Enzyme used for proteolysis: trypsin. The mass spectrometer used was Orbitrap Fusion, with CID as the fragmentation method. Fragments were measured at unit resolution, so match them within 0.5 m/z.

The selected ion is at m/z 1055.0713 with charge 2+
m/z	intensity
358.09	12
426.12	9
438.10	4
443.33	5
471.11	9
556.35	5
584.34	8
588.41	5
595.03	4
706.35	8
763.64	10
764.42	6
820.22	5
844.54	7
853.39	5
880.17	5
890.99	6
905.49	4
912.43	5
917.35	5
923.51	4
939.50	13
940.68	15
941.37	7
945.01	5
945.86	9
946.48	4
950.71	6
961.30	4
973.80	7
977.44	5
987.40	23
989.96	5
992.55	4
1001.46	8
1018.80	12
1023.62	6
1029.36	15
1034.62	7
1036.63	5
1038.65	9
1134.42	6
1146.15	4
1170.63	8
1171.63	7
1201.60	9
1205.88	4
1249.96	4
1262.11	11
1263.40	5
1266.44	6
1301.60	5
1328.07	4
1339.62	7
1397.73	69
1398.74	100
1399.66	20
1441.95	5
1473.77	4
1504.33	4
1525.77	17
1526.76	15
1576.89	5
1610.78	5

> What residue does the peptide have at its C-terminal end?
K, that is, lysine.

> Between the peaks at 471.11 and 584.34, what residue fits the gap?
Between the peaks lies a gap of 113.23, matching leucine or isoleucine (L/I), for which the residue mass is 113.08.

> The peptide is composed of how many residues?
19 amino acid residues.

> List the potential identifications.
IDELIKPVFDAYTAETGVK, probability 99%

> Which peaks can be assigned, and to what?
b3 at 358.09 | a4 at 443.33 | b4 at 471.11 | a5 at 556.35 | b5 at 584.34 | y14²⁺ at 763.64 | y9 at 939.50 | y10-H2O at 1036.63 | b9-NH3 at 1038.65 | b10 at 1170.63 | b10 M+1 at 1171.63 | y11 at 1201.60 | y13 at 1397.73 | y14 at 1525.77 | y14 M+1 at 1526.76 | b14 at 1576.89

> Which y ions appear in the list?
y9, y11, y13 and y14.

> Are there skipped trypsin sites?
No missed sites.